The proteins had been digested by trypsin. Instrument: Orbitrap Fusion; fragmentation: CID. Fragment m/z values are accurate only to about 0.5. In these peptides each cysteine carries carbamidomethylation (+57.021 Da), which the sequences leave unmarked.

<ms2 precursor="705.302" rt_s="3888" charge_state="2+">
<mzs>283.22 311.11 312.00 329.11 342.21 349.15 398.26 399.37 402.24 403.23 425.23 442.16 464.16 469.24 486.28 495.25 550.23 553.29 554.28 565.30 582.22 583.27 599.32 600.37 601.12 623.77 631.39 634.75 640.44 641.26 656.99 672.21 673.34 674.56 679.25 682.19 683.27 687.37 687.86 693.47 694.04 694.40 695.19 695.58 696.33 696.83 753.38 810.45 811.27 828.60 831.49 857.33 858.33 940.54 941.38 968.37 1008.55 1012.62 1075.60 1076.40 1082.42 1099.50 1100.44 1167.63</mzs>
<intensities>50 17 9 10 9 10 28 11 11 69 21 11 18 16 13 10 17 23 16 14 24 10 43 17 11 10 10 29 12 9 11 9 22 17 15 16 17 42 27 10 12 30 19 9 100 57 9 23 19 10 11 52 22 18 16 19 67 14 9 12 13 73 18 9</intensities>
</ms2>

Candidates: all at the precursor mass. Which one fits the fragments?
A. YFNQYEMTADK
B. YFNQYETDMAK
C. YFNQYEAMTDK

The answer is B.

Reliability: 99%
Matched peaks: 283.22 -> a2, 311.11 -> b2, 349.15 -> y3, 425.23 -> b3, 464.16 -> y4, 550.23 -> y9(2+), 553.29 -> b4, 565.30 -> y5, 623.77 -> y10(2+), 694.40 -> y6, 696.33 -> precursor-H2O(2+), 857.33 -> y7, 858.33 -> y7+i, 1099.50 -> y9, 1100.44 -> y9+i